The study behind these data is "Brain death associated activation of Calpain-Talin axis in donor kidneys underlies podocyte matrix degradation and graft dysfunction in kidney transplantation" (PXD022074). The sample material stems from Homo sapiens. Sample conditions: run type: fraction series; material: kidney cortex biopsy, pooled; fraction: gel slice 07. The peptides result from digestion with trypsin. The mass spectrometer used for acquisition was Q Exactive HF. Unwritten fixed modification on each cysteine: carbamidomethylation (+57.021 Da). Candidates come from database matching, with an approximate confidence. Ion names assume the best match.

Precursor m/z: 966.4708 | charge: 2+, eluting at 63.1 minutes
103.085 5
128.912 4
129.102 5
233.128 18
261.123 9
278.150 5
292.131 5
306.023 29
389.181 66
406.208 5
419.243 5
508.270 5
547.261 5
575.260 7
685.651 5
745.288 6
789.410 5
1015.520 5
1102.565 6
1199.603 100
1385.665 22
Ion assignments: 419.243 [y3], 1015.520 [y9], 508.270 [y9++], 1102.565 [y10], 1199.603 [y11], 1385.665 [y12], 547.261 [b5], 233.128 [PY-CO internal], 261.123 [PY internal], 292.131 [YQ internal], 389.181 [PYQ internal], 575.260 [PYQW internal]
Ranked matches:
#1 SAPYQWPSPEAGIELMR	90%
Calculated monoisotopic mass: 1930.9247 Da | Mass error: +1.2 ppm | Matched intensity: 78% | From protein: Actin filament-associated protein 1-like 2 (AFAP1L2, Q8N4X5) | Protein positions: 158-174 | Species: Homo sapiens | Observed mass: 1930.927 Da | Order not fixed by the main ion series: S1-Q5, P9-E14, L15-R17